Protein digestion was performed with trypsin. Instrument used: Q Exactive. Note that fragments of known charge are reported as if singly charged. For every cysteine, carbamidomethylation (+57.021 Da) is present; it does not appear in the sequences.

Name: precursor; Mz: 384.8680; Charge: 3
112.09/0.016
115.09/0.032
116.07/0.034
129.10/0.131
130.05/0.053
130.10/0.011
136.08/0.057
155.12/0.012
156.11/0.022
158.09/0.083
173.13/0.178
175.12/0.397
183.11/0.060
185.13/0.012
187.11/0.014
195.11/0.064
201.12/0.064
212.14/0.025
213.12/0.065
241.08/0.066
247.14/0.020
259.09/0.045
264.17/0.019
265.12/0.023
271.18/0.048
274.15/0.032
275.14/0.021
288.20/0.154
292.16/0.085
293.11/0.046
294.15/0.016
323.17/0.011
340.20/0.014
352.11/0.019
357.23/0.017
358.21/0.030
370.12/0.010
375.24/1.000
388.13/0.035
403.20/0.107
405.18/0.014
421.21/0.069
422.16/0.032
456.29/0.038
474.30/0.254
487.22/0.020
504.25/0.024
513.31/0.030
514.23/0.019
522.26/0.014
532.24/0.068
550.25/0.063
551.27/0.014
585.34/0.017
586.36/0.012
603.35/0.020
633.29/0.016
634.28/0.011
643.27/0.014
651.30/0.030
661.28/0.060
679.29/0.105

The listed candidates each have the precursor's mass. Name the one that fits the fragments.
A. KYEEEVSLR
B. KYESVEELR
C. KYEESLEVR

It's A: KYEEEVSLR. Totals of matched b and y ions: 9 for A, 4 for B and 5 for C.

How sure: very high
Peak identities: R-NH3 immonium = 112.09, Y immonium = 136.08, y1-NH3 = 158.09, int SL-CO = 173.13, y1 = 175.12, int SL-H2O = 183.11, int VS = 187.11, int SL = 201.12, int EE-H2O = 241.08, int EE = 259.09, a2 = 264.17, int YE-CO = 265.12, y2-NH3 = 271.18, b2-H2O = 274.15, b2-NH3 = 275.14, y2 = 288.20, b2 = 292.16, int YE = 293.11, y3-H2O = 357.23, y3-NH3 = 358.21, int EEE-H2O = 370.12, y3 = 375.24, int EEE = 388.13, b3-H2O = 403.20, b3 = 421.21, int YEE = 422.16, y4-H2O = 456.29, y4 = 474.30, a4 = 522.26, b4-H2O = 532.24, b4 = 550.25, y5-H2O = 585.34, y5 = 603.35, a5 = 651.30, b5-H2O = 661.28, b5 = 679.29